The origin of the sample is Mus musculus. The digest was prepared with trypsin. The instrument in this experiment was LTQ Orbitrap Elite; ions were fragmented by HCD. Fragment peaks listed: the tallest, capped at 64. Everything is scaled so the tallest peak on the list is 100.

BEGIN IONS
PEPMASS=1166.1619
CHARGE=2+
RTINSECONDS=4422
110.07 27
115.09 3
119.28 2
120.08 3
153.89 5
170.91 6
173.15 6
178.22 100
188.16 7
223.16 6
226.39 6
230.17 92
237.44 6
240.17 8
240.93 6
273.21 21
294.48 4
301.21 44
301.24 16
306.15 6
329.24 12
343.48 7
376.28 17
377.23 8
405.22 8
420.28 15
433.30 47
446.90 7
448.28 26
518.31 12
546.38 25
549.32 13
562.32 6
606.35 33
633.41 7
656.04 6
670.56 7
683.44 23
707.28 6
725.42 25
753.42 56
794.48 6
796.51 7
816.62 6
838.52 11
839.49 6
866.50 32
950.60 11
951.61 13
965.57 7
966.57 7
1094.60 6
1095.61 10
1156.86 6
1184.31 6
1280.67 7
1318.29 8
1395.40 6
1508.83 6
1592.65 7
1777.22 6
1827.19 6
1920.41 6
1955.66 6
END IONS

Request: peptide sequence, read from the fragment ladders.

Converting the precursor at m/z 1166.1619 (2+) to neutral mass gives 2330.309 Da.

y ions read from the C-terminal end; the starting point is water plus a proton (19.018):
y1 376.28: +357.26 = K(+229.16)
y2 433.30: +57.02 = G
y3 546.38: +113.08 = L/I
y4 683.44: +137.06 = H
y5 796.51: +113.07 = L/I
y7 950.60: +154.09 = possibly G + P (order not shown)
Remaining mass between the last y ion and MH+: 1380.72 = unidentified residues

Starting from a proton (1.007), the b series reads from the N-terminus:
b1 301.21: +300.20 = A with the terminal +229.16
b2 448.28: +147.07 = F
b3 549.32: +101.04 = T
b4 606.35: +57.03 = G
b5 753.42: +147.07 = F
b6 866.50: +113.08 = L/I
b7 965.57: +99.07 = V
b8 1094.60: +129.03 = E
b? 1280.67: +186.07 = possibly W, or A + D, or E + G (order not shown)

Between the cleavages of b 1280.67 and y 950.60, by the precursor mass: 101.05 = T

Sequence with mass gaps: [+229.1629]-AFTGFLVE[186.07]T[154.09]LHLGK[+229.1629]. Any L could be I.

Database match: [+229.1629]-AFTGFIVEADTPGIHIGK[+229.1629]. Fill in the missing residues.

186.07: AD, 186.064 by calculation
154.09: PG, 154.074 by calculation
Calculated mass 2330.304 Da; observed 2330.309 Da.

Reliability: high
Peak identities:
immonium H 110.07
immonium F 120.08
tag ion 230.17
a1+ 273.21
b1+ 301.21
internal FTG 306.15
y1+ 376.28
internal PGIH 405.22
a2+ 420.28
y2+ 433.30
b2+ 448.28
y3+ 546.38
b3+ 549.32
b4+ 606.35
y4+ 683.44
a5+ 725.42
b5+ 753.42
y5+ 796.51
b6+ 866.50
y7+ 950.60
b7+ 965.57
b8+ 1094.60
b10+ 1280.67